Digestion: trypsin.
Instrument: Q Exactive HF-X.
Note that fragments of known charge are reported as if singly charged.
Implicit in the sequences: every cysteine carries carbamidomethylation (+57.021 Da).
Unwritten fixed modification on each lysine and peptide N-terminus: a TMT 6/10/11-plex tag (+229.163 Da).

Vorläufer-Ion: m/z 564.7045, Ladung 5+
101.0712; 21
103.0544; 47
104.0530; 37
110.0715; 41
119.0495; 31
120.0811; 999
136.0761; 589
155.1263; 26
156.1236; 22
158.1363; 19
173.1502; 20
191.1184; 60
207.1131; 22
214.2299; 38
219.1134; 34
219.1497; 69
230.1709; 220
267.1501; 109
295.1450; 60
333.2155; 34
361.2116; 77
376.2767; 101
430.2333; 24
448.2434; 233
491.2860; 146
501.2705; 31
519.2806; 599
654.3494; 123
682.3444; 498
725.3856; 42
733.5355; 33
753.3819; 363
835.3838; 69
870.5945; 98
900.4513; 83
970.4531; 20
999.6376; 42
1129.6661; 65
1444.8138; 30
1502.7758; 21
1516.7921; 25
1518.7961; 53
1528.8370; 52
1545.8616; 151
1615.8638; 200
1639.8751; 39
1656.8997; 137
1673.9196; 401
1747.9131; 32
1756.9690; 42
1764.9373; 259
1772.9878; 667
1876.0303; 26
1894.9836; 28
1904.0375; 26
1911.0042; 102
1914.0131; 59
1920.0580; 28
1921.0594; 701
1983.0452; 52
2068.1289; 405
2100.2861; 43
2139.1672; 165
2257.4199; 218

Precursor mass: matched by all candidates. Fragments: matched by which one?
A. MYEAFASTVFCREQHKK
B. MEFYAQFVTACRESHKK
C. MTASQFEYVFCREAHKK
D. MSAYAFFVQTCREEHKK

MSAYAFFVQTCREEHKK, labeled D.

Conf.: 99%
Peak assignments: 376.2767 y1, 733.5355 y2, 870.5945 y3, 999.6376 y4, 1444.8138 y7, 1545.8616 y8, 1673.9196 y9, 1772.9878 y10, 1920.0580 y11, 361.2116 b1, 448.2434 b2, 519.2806 b3, 682.3444 b4, 753.3819 b5, 900.4513 b6, 1528.8370 y8-NH3, 1656.8997 y9-NH3, 430.2333 b2-H2O, 501.2705 b3-H2O, 333.2155 a1, 491.2860 a3, 654.3494 a4, 725.3856 a5, 191.1184 AF-CO internal, 219.1134 AF internal, 267.1501 FF-CO internal, 295.1450 FF internal, 101.0712 Q immonium, 104.0530 M immonium, 110.0715 H immonium, 120.0811 F immonium, 136.0761 Y immonium, 230.1709 intact tag